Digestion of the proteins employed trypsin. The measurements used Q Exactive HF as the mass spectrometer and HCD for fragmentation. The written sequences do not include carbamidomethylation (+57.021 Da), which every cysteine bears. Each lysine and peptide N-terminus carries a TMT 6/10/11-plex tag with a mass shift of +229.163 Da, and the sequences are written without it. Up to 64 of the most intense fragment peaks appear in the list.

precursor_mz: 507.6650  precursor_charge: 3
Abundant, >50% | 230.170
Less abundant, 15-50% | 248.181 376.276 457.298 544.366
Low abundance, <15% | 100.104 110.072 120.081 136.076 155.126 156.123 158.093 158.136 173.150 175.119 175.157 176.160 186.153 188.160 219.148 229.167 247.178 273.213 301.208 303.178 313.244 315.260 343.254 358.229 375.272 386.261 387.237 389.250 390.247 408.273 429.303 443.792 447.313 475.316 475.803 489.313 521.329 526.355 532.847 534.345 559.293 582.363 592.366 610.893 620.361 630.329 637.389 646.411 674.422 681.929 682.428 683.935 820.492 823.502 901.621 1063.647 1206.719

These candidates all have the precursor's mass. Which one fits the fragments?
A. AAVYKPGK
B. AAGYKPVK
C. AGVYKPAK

Final answer: C, AGVYKPAK. Matching b and y ions: 3 for A, 3 for B and 11 for C.

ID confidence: high, 99%
Peak assignments: immonium Y 136.08, tag ion 230.17, a1+ 273.21, b1+ 301.21, b2+ 358.23, y1+ 376.28, a3+ 429.30, y2+ 447.31, b3+ 457.30, b5++ 489.31, y3-H2O+ 526.36, y5++ 532.85, y3+ 544.37, a4+ 592.37, y7++ 610.89, b4+ 620.36, y4+ 901.62